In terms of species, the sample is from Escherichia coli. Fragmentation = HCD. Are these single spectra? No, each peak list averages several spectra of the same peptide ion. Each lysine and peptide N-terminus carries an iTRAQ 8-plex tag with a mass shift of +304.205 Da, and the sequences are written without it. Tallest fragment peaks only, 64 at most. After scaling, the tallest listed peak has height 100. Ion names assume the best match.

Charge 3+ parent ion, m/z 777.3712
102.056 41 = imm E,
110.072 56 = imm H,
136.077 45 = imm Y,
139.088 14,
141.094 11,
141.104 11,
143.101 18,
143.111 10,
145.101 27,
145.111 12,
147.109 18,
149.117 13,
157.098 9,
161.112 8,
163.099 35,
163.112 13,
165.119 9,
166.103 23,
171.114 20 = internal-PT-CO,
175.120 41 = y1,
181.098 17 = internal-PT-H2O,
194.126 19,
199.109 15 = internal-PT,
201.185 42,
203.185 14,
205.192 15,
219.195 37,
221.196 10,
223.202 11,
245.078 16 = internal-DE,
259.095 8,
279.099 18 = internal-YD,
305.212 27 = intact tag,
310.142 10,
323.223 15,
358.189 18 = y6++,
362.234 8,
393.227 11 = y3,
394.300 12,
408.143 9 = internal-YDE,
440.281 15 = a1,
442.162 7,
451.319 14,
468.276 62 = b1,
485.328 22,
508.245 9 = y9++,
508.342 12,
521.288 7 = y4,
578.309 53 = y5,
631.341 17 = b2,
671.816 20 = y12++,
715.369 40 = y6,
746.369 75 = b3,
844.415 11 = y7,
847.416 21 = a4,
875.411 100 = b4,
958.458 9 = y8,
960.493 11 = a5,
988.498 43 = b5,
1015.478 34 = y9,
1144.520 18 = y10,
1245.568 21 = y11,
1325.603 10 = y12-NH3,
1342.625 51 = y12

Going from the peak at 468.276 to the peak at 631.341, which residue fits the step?
That is a gap of 163.065, so it matches tyrosine (Y) (residue mass 163.063).

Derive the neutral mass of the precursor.
In daltons, 2329.092, from (m/z − 1.00728) × 3.

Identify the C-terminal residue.
Arginine [R].

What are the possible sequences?
YYDELPTEGNEHGQAFR (prob. 0.99)

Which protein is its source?
Fumarate hydratase class I, aerobic (fumA, P0AC33), residues 252 to 268 (shared; other genes: 1).

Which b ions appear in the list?
b1, b2, b3, b4 and b5.

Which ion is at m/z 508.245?
What appears at m/z 508.245 is y9++, namely the last 9 residues (GNEHGQAFR), charge 2+.